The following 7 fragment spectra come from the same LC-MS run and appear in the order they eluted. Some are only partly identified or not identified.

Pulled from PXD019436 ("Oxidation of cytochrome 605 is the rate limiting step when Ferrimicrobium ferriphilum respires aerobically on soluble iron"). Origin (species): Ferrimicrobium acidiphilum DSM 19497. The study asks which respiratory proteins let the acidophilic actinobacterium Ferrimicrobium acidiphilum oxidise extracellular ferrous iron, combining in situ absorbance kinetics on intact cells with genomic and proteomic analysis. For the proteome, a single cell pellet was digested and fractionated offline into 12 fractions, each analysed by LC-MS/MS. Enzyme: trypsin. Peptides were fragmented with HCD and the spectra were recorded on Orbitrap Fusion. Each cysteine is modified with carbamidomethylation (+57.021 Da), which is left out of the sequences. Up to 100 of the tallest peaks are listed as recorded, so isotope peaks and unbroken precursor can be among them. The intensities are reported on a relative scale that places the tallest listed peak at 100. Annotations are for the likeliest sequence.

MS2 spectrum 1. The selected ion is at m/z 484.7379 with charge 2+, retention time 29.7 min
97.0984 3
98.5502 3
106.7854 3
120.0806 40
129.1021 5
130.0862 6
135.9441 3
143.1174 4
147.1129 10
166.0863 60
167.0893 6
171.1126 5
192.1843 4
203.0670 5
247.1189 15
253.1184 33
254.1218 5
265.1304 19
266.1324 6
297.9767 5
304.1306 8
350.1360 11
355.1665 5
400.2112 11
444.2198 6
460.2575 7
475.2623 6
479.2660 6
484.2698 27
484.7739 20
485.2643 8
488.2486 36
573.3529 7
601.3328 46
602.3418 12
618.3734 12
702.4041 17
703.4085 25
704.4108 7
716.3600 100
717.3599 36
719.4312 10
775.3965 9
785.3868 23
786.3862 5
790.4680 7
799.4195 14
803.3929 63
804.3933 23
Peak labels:
* 166.0863 = y1
* 253.1184 = y2
* 488.2486 = b4
* 601.3328 = b5
* 716.3600 = b6
* 803.3929 = b7
* 350.1360 = y3-H2O
* 785.3868 = b7-H2O
* 775.3965 = a7
* 203.0670 = internal-DS
* 120.0806 = Imm-F
* 167.0893 = y1 isotope
* 254.1218 = y2 isotope
* 602.3418 = b5 isotope
* 717.3599 = b6 isotope
* 786.3862 = b7-H2O isotope
* 804.3933 = b7 isotope
Interpretation: TRTEIDSF (0.95)
Mass error: +0.2 ppm; Bond coverage: 4 of 7

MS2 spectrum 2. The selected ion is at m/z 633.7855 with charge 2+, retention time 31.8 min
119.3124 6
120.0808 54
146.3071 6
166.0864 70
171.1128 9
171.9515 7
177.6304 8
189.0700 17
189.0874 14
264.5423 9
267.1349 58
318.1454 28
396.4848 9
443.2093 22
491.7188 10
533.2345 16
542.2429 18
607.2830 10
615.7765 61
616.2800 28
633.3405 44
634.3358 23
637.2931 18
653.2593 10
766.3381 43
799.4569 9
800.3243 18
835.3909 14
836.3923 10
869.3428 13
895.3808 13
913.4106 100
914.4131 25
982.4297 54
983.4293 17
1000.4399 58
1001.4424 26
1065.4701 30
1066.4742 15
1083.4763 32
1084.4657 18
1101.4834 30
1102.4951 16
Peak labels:
* 166.0864 = y1
* 267.1349 = y2
* 171.1128 = b2
* 637.2931 = b6
* 766.3381 = b7
* 913.4106 = b8
* 1000.4399 = b9
* 1101.4834 = b10
* 982.4297 = b9-H2O
* 491.7188 = b9-H2O^2
* 1083.4763 = b10-H2O
* 542.2429 = b10-H2O^2
* 189.0874 = internal-ST
* 120.0808 = Imm-F
* 914.4131 = b8 isotope
* 983.4293 = b9-H2O isotope
* 1001.4424 = b9 isotope
* 1102.4951 = b10 isotope
Interpretation: LGEAHEEFSTF (0.99)
Mass error: +0.0 ppm; Bond coverage: 6 of 10

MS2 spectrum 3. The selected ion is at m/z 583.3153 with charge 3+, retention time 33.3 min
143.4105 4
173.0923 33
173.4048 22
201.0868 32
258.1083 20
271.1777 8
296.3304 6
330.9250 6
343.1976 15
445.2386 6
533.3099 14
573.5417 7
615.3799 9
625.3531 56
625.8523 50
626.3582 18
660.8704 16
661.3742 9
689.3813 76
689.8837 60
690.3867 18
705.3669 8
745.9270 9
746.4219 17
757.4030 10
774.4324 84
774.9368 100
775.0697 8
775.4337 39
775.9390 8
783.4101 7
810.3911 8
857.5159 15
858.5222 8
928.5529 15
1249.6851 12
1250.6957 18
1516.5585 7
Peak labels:
* 615.3799 = y5
* 857.5159 = y7
* 928.5529 = y8
* 533.3099 = y9^2
* 1249.6851 = y11
* 625.3531 = y11^2
* 660.8704 = y12^2
* 689.3813 = y13^2
* 745.9270 = y14^2
* 774.4324 = y15^2
* 201.0868 = b2
* 258.1083 = b3
* 271.1777 = y2-NH3
* 173.0923 = a2
* 625.8523 = y11^2 isotope
* 626.3582 = y11^2 2nd isotope
* 661.3742 = y12^2 isotope
* 689.8837 = y13^2 isotope
* 690.3867 = y13^2 2nd isotope
* 774.9368 = y15^2 isotope
* 775.4337 = y15^2 2nd isotope
* 775.9390 = y15^2 3rd isotope
* 858.5222 = y7 isotope
* 1250.6957 = y11 isotope
Interpretation: AEGLGAPSHALEEVVLR (0.99)
Mass error: -1.4 ppm; Bond coverage: 9 of 16

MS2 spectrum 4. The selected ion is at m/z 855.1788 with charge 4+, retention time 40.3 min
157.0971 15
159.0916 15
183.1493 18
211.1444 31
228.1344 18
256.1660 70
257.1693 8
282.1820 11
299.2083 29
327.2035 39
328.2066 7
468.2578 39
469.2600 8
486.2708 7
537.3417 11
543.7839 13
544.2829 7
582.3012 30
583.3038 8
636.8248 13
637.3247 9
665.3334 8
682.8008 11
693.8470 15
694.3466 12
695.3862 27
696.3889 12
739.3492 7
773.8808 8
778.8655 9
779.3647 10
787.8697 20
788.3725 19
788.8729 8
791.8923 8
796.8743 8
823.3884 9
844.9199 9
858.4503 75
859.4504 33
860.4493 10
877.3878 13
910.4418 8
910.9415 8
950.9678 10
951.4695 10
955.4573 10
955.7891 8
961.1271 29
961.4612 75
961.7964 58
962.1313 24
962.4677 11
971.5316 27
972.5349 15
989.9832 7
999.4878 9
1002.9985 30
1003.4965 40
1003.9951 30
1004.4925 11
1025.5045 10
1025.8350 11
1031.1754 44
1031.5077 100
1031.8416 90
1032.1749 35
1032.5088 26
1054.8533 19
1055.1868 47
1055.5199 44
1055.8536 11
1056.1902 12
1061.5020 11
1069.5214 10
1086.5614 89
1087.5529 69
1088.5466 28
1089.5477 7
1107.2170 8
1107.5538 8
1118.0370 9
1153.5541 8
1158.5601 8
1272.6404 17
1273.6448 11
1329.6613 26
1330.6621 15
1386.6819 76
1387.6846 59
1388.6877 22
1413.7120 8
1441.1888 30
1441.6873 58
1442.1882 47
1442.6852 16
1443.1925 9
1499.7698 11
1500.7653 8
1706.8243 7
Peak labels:
* 468.2578 = y4
* 582.3012 = y5
* 695.3862 = y6
* 858.4503 = y7
* 971.5316 = y8
* 486.2708 = y8^2
* 1086.5614 = y9
* 543.7839 = y9^2
* 1272.6404 = y10
* 636.8248 = y10^2
* 1329.6613 = y11
* 665.3334 = y11^2
* 1386.6819 = y12
* 693.8470 = y12^2
* 1499.7698 = y13
* 1002.9985 = y18^2
* 1441.1888 = y26^2
* 961.1271 = y26^3
* 1031.1754 = y28^3
* 1054.8533 = y29^3
* 157.0971 = b2
* 256.1660 = b3
* 327.2035 = b4
* 537.3417 = b6
* 1413.7120 = b14
* 950.9678 = b19-H2O^2
* 299.2083 = a4
* 183.1493 = internal-PL-CO
* 211.1444 = internal-PL
* 228.1344 = internal-IN
* 282.1820 = internal-APL
* 159.0916 = Imm-W
* 257.1693 = b3 isotope
* 328.2066 = b4 isotope
* 469.2600 = y4 isotope
* 544.2829 = y9^2 isotope
* 583.3038 = y5 isotope
* 637.3247 = y10^2 isotope
* 694.3466 = y12^2 isotope
* 696.3889 = y6 isotope
* 859.4504 = y7 isotope
* 860.4493 = y7 2nd isotope
* 951.4695 = b19-H2O^2 isotope
* 961.4612 = y26^3 isotope
* 961.7964 = y26^3 2nd isotope
* 962.1313 = y26^3 3rd isotope
* 972.5349 = y8 isotope
* 1003.4965 = y18^2 isotope
* 1003.9951 = y18^2 2nd isotope
* 1004.4925 = y18^2 3rd isotope
* 1031.5077 = y28^3 isotope
* 1031.8416 = y28^3 2nd isotope
* 1032.1749 = y28^3 3rd isotope
* 1055.1868 = y29^3 isotope
* 1055.5199 = y29^3 2nd isotope
* 1055.8536 = y29^3 3rd isotope
* 1273.6448 = y10 isotope
* 1330.6621 = y11 isotope
* 1387.6846 = y12 isotope
* 1388.6877 = y12 2nd isotope
* 1441.6873 = y26^2 isotope
* 1442.1882 = y26^2 2nd isotope
* 1442.6852 = y26^2 3rd isotope
* 1500.7653 = y13 isotope
Interpretation: VGVAPLPTFSGHSYPGYSTIGGWN(deam)LYINPHSK (0.99)
Mass error: +0.9 ppm; Bond coverage: 15 of 31

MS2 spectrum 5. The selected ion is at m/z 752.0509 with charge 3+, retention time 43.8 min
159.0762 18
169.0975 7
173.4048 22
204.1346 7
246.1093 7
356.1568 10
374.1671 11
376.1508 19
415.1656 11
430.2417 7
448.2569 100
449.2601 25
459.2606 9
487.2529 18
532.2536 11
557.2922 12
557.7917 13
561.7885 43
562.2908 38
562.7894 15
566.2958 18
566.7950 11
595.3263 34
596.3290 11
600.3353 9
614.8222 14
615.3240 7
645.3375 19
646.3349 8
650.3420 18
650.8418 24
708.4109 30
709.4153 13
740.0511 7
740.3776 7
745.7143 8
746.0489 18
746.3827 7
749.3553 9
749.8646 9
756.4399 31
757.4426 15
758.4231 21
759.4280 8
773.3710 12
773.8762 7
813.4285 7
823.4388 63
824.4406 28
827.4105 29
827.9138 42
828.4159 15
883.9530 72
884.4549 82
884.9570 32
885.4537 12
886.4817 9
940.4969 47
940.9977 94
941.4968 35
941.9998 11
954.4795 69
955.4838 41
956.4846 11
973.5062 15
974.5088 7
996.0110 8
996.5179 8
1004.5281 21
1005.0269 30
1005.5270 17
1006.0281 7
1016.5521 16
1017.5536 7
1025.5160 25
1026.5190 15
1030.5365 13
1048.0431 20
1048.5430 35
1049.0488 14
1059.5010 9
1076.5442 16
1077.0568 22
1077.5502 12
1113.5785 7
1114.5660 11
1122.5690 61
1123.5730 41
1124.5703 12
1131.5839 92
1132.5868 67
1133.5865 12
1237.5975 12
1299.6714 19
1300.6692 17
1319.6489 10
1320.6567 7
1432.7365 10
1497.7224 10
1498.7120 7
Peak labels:
* 204.1346 = y2
* 448.2569 = y4
* 595.3263 = y5
* 708.4109 = y6
* 823.4388 = y7
* 954.4795 = y8
* 1025.5160 = y9
* 1122.5690 = y10
* 561.7885 = y10^2
* 1237.5975 = y11
* 1497.7224 = y13
* 749.3553 = y13^2
* 827.4105 = y14^2
* 883.9530 = y15^2
* 940.4969 = y16^2
* 1004.5281 = y17^2
* 1048.0431 = y18^2
* 1076.5442 = y19^2
* 159.0762 = b2
* 246.1093 = b3
* 374.1671 = b4
* 487.2529 = b5
* 600.3353 = b6
* 756.4399 = b7
* 1016.5521 = b9
* 1131.5839 = b10
* 566.2958 = b10^2
* 614.8222 = b11^2
* 1299.6714 = b12
* 650.3420 = b12^2
* 773.3710 = b14^2
* 996.0110 = y17-NH3^2
* 356.1568 = b4-H2O
* 1113.5785 = b10-H2O
* 1114.5660 = b10-NH3
* 557.2922 = b10-H2O^2
* 459.2606 = a5
* 745.7143 = p-H2O^3
* 746.0489 = p-NH3^3
* 169.0975 = internal-PA
* 376.1508 = internal-PYD
* 415.1656 = internal-DPAM
* 532.2536 = internal-RPYD
* 449.2601 = y4 isotope
* 557.7917 = b10-H2O^2 isotope
* 562.2908 = y10^2 isotope
* 562.7894 = y10^2 2nd isotope
* 566.7950 = b10^2 isotope
* 596.3290 = y5 isotope
* 615.3240 = b11^2 isotope
* 650.8418 = b12^2 isotope
* 709.4153 = y6 isotope
* 746.3827 = p-NH3^3 isotope
* 757.4426 = b7 isotope
* 773.8762 = b14^2 isotope
* 824.4406 = y7 isotope
* 827.9138 = y14^2 isotope
* 828.4159 = y14^2 2nd isotope
* 884.4549 = y15^2 isotope
* 884.9570 = y15^2 2nd isotope
* 885.4537 = y15^2 3rd isotope
* 940.9977 = y16^2 isotope
* 941.4968 = y16^2 2nd isotope
* 941.9998 = y16^2 3rd isotope
* 955.4838 = y8 isotope
* 956.4846 = y8 2nd isotope
* 996.5179 = y17-NH3^2 isotope
* 1005.0269 = y17^2 isotope
* 1005.5270 = y17^2 2nd isotope
* 1006.0281 = y17^2 3rd isotope
* 1017.5536 = b9 isotope
* 1026.5190 = y9 isotope
* 1048.5430 = y18^2 isotope
* 1049.0488 = y18^2 2nd isotope
* 1123.5730 = y10 isotope
* 1124.5703 = y10 2nd isotope
* 1132.5868 = b10 isotope
* 1133.5865 = b10 2nd isotope
* 1300.6692 = b12 isotope
Interpretation: TGSQLLRPYDPAMDLFPFGK picked at isotope +1 (0.99)
Bond coverage: 16 of 19

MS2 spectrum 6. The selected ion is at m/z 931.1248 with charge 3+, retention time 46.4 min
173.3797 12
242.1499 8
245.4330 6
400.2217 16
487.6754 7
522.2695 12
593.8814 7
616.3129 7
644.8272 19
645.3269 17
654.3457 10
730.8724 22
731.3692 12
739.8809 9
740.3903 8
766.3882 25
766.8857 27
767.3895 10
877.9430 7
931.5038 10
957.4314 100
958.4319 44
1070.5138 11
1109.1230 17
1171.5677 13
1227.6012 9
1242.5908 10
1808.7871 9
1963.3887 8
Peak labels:
* 957.4314 = y9
* 1070.5138 = y10
* 1171.5677 = y11
* 1242.5908 = y12
* 242.1499 = b2
* 400.2217 = b4
* 522.2695 = internal-PSSHI
* 958.4319 = y9 isotope
Interpretation: LQGTPIFSMMTVATAATLPSSHISQSD (0.60)

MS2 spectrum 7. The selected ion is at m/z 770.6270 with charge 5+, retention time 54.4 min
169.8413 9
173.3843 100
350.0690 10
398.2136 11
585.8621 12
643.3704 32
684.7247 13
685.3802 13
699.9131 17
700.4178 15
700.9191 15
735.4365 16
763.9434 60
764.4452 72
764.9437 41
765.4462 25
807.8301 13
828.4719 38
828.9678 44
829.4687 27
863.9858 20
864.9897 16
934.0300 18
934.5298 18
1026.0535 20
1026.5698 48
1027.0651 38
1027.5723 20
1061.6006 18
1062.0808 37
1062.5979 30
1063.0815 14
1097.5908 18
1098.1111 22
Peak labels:
* 585.8621 = y11^2
* 643.3704 = y12^2
* 699.9131 = y13^2
* 735.4365 = y14^2
* 763.9434 = y15^2
* 828.4719 = y16^2
* 863.9858 = y17^2
* 1098.1111 = y23^2
* 685.3802 = b6
* 1026.0535 = b19^2
* 1061.6006 = b20^2
* 700.4178 = y13^2 isotope
* 700.9191 = y13^2 2nd isotope
* 764.4452 = y15^2 isotope
* 764.9437 = y15^2 2nd isotope
* 765.4462 = y15^2 3rd isotope
* 828.9678 = y16^2 isotope
* 829.4687 = y16^2 2nd isotope
Interpretation: TKENIVLFIDEIHTLVGAGAAEGAIDAASILKPMLAR picked at isotope +1 (0.90)
Bond coverage: 10 of 36